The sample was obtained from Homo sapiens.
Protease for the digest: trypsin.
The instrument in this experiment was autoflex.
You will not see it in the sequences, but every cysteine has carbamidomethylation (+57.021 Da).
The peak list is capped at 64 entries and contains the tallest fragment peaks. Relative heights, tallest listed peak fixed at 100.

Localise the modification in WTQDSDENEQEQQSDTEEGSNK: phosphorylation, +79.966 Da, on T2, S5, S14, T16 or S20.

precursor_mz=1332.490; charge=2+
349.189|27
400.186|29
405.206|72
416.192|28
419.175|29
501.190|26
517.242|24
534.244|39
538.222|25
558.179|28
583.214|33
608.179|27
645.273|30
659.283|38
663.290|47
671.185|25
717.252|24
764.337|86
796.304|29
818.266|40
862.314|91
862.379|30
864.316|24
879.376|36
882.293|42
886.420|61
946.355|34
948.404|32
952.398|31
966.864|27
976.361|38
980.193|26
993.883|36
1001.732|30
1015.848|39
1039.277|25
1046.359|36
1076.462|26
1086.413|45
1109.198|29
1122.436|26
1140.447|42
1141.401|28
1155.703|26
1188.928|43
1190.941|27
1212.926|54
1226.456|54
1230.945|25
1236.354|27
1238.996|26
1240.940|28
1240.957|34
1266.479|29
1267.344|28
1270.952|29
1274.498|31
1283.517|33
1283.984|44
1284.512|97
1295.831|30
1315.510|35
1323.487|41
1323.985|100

The peptide is WTQDSDENEQEQQS(ph)DTEEGSNK; the site is S14. y7 at 764.337 and y8 at 879.376: consistent with S14, not with T16. ion(s): y4 at 405.206, y6 at 663.290 and y7 at 764.337 | fits: S14 | does not fit: S20. b7 at 862.314, b8 at 976.361 and y9 at 1046.359 can be explained by S14 but not by S5.

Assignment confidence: 98%
Peak assignments: 405.206: y4, 416.192: b3, 501.190: ENEQ internal, 534.244: y5, 645.273: y6-H2O, 663.290: y6, 764.337: y7, 862.314: b7, 879.376: y8, 976.361: b8, 1046.359: y9, 1188.928: y20²⁺, 1230.945: y21-NH3²⁺, 1283.517: parent-H3PO4²⁺, 1323.487: parent-H2O²⁺, 1323.985: parent-NH3²⁺